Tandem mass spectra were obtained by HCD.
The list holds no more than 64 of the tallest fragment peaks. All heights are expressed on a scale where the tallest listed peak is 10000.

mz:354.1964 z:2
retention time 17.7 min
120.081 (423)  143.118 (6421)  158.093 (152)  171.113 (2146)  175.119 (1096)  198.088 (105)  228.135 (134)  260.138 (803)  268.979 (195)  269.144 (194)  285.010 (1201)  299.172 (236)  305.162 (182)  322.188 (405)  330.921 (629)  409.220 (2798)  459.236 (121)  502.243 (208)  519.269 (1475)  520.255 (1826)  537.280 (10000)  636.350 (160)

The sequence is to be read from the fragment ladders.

The uncharged mass of the precursor at m/z 354.1964 (2+) is 706.378 Da.

y series, C-terminal end first, starting from the mass of water plus a proton (19.018):
y1 175.119: +156.101 = R
y2 322.188: +147.069 = F
y3 409.220: +87.032 = S
y4 537.280: +128.060 = Q
y5 636.350: +99.070 = V
Last y -> MH+ (whole peptide): 71.04 = A

b-ion ladder, read starting at the N-terminus, from a single proton (1.007):
b2 171.113: +170.106 = perhaps A + V, or G + L/I (order unknown)
b3 299.172: +128.059 = Q
From the last b ion to the whole peptide (MH+ - H2O): 390.20 = a gap that this step does not resolve

Answer: the peptide is AVQSFR, with calculated mass 706.376 Da.

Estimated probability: 99%
Identified fragments:
* 120.081 = Imm-F
* 143.118 = a2
* 158.093 = y1-NH3
* 171.113 = b2
* 175.119 = y1
* 228.135 = int. VQ
* 260.138 = y4-H2O²⁺
* 269.144 = y4²⁺
* 299.172 = b3
* 305.162 = y2-NH3
* 322.188 = y2
* 409.220 = y3
* 519.269 = y4-H2O
* 520.255 = y4-NH3
* 537.280 = y4
* 636.350 = y5